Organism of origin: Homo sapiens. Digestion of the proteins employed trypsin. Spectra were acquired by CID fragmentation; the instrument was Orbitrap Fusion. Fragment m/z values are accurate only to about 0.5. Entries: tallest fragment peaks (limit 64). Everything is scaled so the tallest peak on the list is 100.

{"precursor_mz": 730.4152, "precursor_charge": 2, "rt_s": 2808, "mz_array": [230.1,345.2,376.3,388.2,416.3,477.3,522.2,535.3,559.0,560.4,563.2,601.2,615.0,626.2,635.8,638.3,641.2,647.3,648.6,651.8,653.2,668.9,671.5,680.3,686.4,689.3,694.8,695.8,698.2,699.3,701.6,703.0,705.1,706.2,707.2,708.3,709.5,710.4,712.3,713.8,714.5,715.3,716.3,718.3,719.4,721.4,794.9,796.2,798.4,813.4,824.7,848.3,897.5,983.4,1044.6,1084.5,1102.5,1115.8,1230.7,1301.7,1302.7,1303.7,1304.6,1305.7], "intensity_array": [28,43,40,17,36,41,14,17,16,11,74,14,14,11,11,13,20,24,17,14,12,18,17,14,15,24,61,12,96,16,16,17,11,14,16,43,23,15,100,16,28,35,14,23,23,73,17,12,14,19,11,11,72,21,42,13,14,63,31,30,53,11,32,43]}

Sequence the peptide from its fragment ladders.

With a charge of 2+, the precursor at m/z 730.4152 amounts to 1458.816 Da as a neutral molecule.

With water plus a proton (19.018) as the starting point, the y ladder from the C-terminus reads:
y1 376.3: +357.3 = K(+229.16)
y2 477.3: +101.0 = T
y(n) 647.3: +170.0 = a gap that may be A + V, or G + L/I (this step gives no order)
y(n) 897.5: +250.2 = a gap that may be H + L/I, or S + Y (this step gives no order)
y(n) 1044.6: +147.1 = F
y(n) 1115.8: +71.2 = A
MH+ exceeds the last y ion by 344.0, corresponding to D with the terminal +229.16

The b ladder begins at 1.007 (a proton) and is read from the N-terminus:
b1 345.2: +344.2 = D with the terminal +229.16
b2 416.3: +71.1 = A
b3 563.2: +146.9 = F
b5 813.4: +250.2 = a gap that may be H + L/I, or S + Y (this step gives no order)
b(n) 983.4: +170.0 = a gap that may be A + V, or G + L/I (this step gives no order)
b(n) 1084.5: +101.1 = T
Interval from the last b ion to the full peptide (MH+ less H2O): 357.3 = K(+229.16)

These singly charged ions give only part of the sequence: [TMT6plex]-DAF[gap 250.2][gap 170.0]TK[TMT6plex].

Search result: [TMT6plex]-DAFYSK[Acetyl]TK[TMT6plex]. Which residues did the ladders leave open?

250.2 Da is YS, whose residues add up to 250.095.
170.0 Da is K[Acetyl], whose residues add up to 170.106.
Peptide mass: 1458.812 Da (calculated).

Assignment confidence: 99%
Fragment matches: b3 at 563.2, precursor-H2O++ at 721.4, y5 at 897.5, y7 at 1115.8, b1 at 345.2, b4-H2O at 708.3, y6 at 1044.6, y2 at 477.3, y1 at 376.3, b2 at 416.3, y3 at 647.3, b4-H2O isotope at 709.5, b6 at 983.4, b5 at 813.4, a2 at 388.2, a3 at 535.3, b7 at 1084.5